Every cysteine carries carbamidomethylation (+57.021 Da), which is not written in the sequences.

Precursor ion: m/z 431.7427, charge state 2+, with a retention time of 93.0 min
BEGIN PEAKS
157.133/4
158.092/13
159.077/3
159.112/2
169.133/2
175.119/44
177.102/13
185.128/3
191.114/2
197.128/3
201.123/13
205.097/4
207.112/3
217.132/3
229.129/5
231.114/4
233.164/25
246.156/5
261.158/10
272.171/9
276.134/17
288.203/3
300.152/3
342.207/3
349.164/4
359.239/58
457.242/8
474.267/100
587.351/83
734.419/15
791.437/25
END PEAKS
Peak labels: [(175.119, "y1"), (246.156, "y2"), (359.239, "y3"), (474.267, "y4"), (587.351, "y5"), (734.419, "y6"), (791.437, "y7"), (276.134, "b3"), (158.092, "y1-NH3"), (229.129, "y2-NH3"), (457.242, "y4-NH3"), (157.133, "int. LA-CO"), (177.102, "int. GF-CO"), (185.128, "int. LA"), (205.097, "int. GF"), (233.164, "int. FL-CO"), (261.158, "int. FL")]
Proposed sequence: AGFLDLAR, confident
Modified residues: none
Chemical formula: C39H63N11O11
Theoretical neutral mass: 861.4709 Da
Mass error: -0.0 ppm
Share of listed intensity explained: 88%
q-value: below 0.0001
Protein: Thymidylate kinase (tmk, Q5LPV9)
Taxon: Ruegeria pomeroyi
Observed mass: 861.471 Da

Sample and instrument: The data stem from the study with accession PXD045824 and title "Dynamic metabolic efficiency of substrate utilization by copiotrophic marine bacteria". Species listed for the study: Alteromonas macleodii and Ruegeria pomeroyi DSS-3. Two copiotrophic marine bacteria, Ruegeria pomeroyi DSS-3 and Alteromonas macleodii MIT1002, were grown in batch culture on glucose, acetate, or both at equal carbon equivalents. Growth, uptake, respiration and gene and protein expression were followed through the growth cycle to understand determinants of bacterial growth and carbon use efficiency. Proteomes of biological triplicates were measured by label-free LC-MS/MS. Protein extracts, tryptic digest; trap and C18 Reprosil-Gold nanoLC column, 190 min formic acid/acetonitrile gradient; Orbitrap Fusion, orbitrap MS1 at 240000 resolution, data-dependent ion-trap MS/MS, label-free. Protease for the digest: trypsin. Acquisition was done on Orbitrap Fusion.